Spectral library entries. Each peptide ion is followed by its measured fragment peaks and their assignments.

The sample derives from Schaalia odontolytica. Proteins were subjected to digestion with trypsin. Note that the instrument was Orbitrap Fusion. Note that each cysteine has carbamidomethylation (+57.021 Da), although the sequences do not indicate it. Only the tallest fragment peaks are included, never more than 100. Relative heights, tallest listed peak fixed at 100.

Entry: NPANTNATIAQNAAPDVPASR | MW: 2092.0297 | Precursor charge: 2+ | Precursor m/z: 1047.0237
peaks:
173.55 : 1
175.12 : 2 = y1
184.11 : 1 = a2
195.08 : 1 = b2-NH3
212.10 : 9 = b2
262.15 : 1 = y2
265.13 : 3 = b3-H2O
266.11 : 3 = b3-NH3
283.14 : 8 = b3
380.15 : 3 = b4-NH3
384.19 : 2 = int(PANT)
397.18 : 7 = b4
413.21 : 2 = y4-NH3
430.24 : 56 = y4
480.22 : 2 = b5-H2O
481.20 : 3 = b5-NH3
498.23 : 8 = b5
529.31 : 34 = y5
552.24 : 2
569.27 : 3 = int(PANTNA)
578.22 : 1
594.26 : 2 = b6-H2O
595.25 : 3 = b6-NH3
612.27 : 4 = b6
644.33 : 2 = y6
649.26 : 3
652.31 : 2
665.30 : 2 = b7-H2O
666.29 : 9 = b7-NH3
667.28 : 1
670.32 : 1
683.31 : 9 = b7
732.30 : 2
741.39 : 100 = y7
748.35 : 1
749.32 : 7
750.31 : 1
753.38 : 2
760.38 : 3
765.38 : 2
766.35 : 8
767.34 : 7
783.40 : 1
784.36 : 6 = b8
788.41 : 3
812.43 : 27 = y8
813.42 : 2
845.38 : 2
862.41 : 8
879.43 : 7 = b9-H2O
880.42 : 9
883.46 : 17 = y9
897.44 : 4 = b9
897.45 : 3
934.43 : 1
950.47 : 1 = b10-H2O
951.45 : 3 = b10-NH3
968.47 : 2
968.48 : 1 = b10
981.49 : 2 = y20-NH3^2
997.51 : 26 = y10
1029.50 : 2
1038.00 : 1
1079.52 : 1 = b11-NH3
1096.53 : 2 = b11
1107.55 : 1 = y11-H2O
1108.54 : 3 = y11-NH3
1125.55 : 2
1125.56 : 25 = y11
1179.58 : 2 = y12-NH3
1196.60 : 79 = y12
1264.58 : 1 = b13-NH3
1264.61 : 1
1281.61 : 2 = b13
1281.63 : 1
1309.68 : 14 = y13
1309.69 : 9
1318.60 : 1
1334.64 : 2 = b14-H2O
1335.63 : 4 = b14-NH3
1352.65 : 4 = b14
1352.67 : 2
1410.71 : 1
1410.73 : 30 = y14
1410.75 : 3
1481.77 : 10 = y15
1481.78 : 2
1595.81 : 7 = y16
1595.84 : 1
1696.85 : 3 = y17
1696.87 : 5
1810.89 : 5 = y18
1959.96 : 2
1961.98 : 5
1978.99 : 11 = y20
2058.00 : 5
2075.01 : 11
2092.03 : 6
Assignment confidence: 0.99

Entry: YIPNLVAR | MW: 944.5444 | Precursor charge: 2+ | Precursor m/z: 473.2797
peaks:
120.08 : 3
129.10 : 1
132.10 : 2
136.08 : 12 = imm. Y
166.09 : 3
175.12 : 4 = y1
187.11 : 9
212.10 : 4 = int(PN)
215.10 : 2
246.16 : 3 = y2
249.16 : 20 = a2
252.11 : 1
277.15 : 2 = b2
325.19 : 3 = int(IPN)
345.22 : 4 = y3
379.24 : 2
387.27 : 2
424.25 : 1 = int(PNLV)
458.31 : 9 = y4
502.30 : 4
555.32 : 3 = y5-NH3
572.35 : 17 = y5
596.24 : 2
617.32 : 8
639.29 : 1
650.26 : 2
652.38 : 7 = y6-NH3
667.28 : 6
669.40 : 100 = y6
681.35 : 2
730.41 : 16
743.46 : 1
Assignment confidence: 0.99

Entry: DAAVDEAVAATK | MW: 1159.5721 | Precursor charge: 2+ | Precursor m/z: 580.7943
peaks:
129.10 : 57 = y1-H2O
132.10 : 11
143.12 : 18
157.10 : 33
159.08 : 19 = a2
159.11 : 9
171.11 : 6
173.09 : 8
173.13 : 23
183.11 : 6
187.07 : 39 = b2
187.11 : 7
189.12 : 19
200.14 : 21
201.12 : 19
213.09 : 7
219.13 : 12
226.08 : 6
226.12 : 13 = int(AAT-H2O)
228.13 : 15
229.12 : 7
242.15 : 10 = int(AAV)
243.11 : 14
244.13 : 22 = int(AAT)
258.11 : 42 = b3
272.17 : 6
277.16 : 5
281.10 : 5
298.14 : 5
300.12 : 9
300.15 : 12 = int(EAV)
311.21 : 6
315.17 : 6
316.15 : 16
319.20 : 5 = y3
326.21 : 23
339.16 : 7 = b4-H2O
339.20 : 10
344.14 : 13 = int(VDE)
344.15 : 10
356.19 : 11
357.18 : 7 = b4
378.20 : 5
390.23 : 13 = y4
399.18 : 7
413.16 : 10
426.20 : 8
431.18 : 17
443.22 : 24
444.25 : 7
471.22 : 6
472.20 : 6
486.22 : 5
489.30 : 6 = y5
516.26 : 11
526.25 : 18
544.26 : 15
556.31 : 12
560.34 : 12 = y6
569.26 : 14
583.27 : 9
585.29 : 7
586.24 : 12
587.26 : 12
628.34 : 5
654.31 : 19
672.32 : 18
682.33 : 22
689.38 : 19 = y7
697.32 : 7
699.33 : 19
700.35 : 21
751.32 : 5
751.33 : 5
757.41 : 5
762.34 : 6
768.35 : 7
769.34 : 22
776.38 : 16
786.36 : 35
786.40 : 8 = y8-H2O
804.41 : 100 = y8
807.45 : 5
810.40 : 13
828.41 : 20
855.42 : 17
872.42 : 8
875.45 : 9
899.44 : 10
903.48 : 49 = y9
907.41 : 10
924.44 : 7
924.45 : 7
925.43 : 20
932.44 : 5
942.45 : 28
972.48 : 6
972.50 : 48
973.48 : 17
974.50 : 29
Assignment confidence: 0.99

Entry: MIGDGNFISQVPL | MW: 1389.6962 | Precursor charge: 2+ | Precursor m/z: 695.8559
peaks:
120.08 : 1 = imm. F
183.15 : 2
185.16 : 1
213.16 : 1
216.10 : 3 = int(SQ)
217.14 : 3 = a2
229.15 : 100 = y2
245.13 : 1 = b2
288.20 : 2
315.17 : 2 = int(SQV)
319.14 : 2 = int(GNF)
328.19 : 2
328.22 : 2 = y3
387.20 : 1
415.20 : 1
417.18 : 1 = b4
432.22 : 1 = int(GNFI)
470.30 : 1
491.19 : 4
512.77 : 2
543.22 : 1
559.25 : 5
563.30 : 9
570.24 : 1 = b6-H2O
571.22 : 3 = b6-NH3
576.28 : 2
586.26 : 1
587.24 : 5
604.27 : 4
642.29 : 2
672.34 : 1
689.36 : 1
690.31 : 2
700.29 : 1
707.33 : 2
717.32 : 2
718.29 : 7 = b7-NH3
719.30 : 1
724.38 : 7
735.31 : 16 = b7
753.44 : 1
789.36 : 2
795.41 : 2
801.36 : 2
803.38 : 3
805.34 : 1
819.37 : 2
820.40 : 2 = a8
830.39 : 2 = b8-H2O
831.38 : 4 = b8-NH3
835.40 : 3
848.39 : 5 = b8
849.41 : 2
866.41 : 1
883.40 : 1
884.40 : 2
900.42 : 1
901.42 : 2
910.44 : 6
915.41 : 1
917.43 : 3 = b9-H2O
919.40 : 1
932.39 : 5
935.45 : 2
950.41 : 2
952.46 : 2
979.48 : 1
1014.46 : 2
1029.48 : 1
1031.50 : 3
1032.47 : 2
1045.49 : 3
1046.47 : 3
1049.48 : 3
1063.48 : 5 = b10
1064.50 : 3
1122.59 : 6
1128.52 : 1
1144.56 : 3
1145.53 : 4 = b11-NH3
1162.55 : 4 = b11
Assignment confidence: 0.99

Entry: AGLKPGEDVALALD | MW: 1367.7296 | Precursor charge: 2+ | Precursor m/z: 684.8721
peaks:
120.08 : 1
129.10 : 10
147.08 : 1
157.13 : 5 = int(AL-CO)
173.58 : 1
185.13 : 7 = int(AL)
200.14 : 1
247.13 : 9 = y2
256.17 : 1 = int(ALA)
260.16 : 1
318.16 : 1 = y3
370.25 : 1 = b4
384.70 : 1 = b8^2
389.24 : 1
399.15 : 2 = int(PGED)
498.22 : 2 = int(PGEDV)
551.29 : 1
554.37 : 1
561.81 : 1 = b12^2
569.25 : 4 = int(PGEDVA)
590.28 : 1
614.35 : 1
653.36 : 1 = b7
654.35 : 3
682.34 : 5
688.36 : 1
697.35 : 5
703.36 : 2
739.37 : 1
753.38 : 6
768.39 : 14 = b8
784.45 : 1
807.39 : 2
810.41 : 6
825.41 : 1
832.40 : 3
839.44 : 7
842.44 : 1
867.46 : 28 = b9
881.47 : 6
899.45 : 1
903.44 : 15
910.50 : 4 = a10
920.48 : 2 = b10-H2O
923.47 : 3
924.49 : 1
938.49 : 100 = b10
952.51 : 1
994.53 : 4
1009.53 : 4
1023.57 : 5
1031.54 : 2
1051.58 : 26 = b11
1084.56 : 2
1094.62 : 2 = a12
1102.57 : 27
1104.60 : 1 = b12-H2O
1122.61 : 39 = b12
1138.49 : 2
Assignment confidence: 0.99